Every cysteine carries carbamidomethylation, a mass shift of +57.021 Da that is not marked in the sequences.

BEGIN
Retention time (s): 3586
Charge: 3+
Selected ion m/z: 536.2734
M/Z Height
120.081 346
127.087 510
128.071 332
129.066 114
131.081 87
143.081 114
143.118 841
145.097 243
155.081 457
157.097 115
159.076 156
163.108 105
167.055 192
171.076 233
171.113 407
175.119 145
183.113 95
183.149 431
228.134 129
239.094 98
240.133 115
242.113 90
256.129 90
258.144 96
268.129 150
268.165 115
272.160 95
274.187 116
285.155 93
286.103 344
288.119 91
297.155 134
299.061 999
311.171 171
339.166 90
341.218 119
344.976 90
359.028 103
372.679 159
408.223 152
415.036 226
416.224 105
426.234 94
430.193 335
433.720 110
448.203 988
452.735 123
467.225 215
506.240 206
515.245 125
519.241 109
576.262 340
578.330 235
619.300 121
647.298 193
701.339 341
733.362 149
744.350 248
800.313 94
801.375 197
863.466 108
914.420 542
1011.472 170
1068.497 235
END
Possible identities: no confident match
Precursor neutral mass: 1605.798 Da

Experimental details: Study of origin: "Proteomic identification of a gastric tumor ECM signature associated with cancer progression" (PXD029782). Sample: Homo sapiens. Conditions of this sample: material: normal distant gastric mucosa ECM (decellularized); clinical group: gastric adenocarcinoma patient. Proteins were proteolysed with trypsin. The mass spectrometer used was Q Exactive, with HCD as the fragmentation method.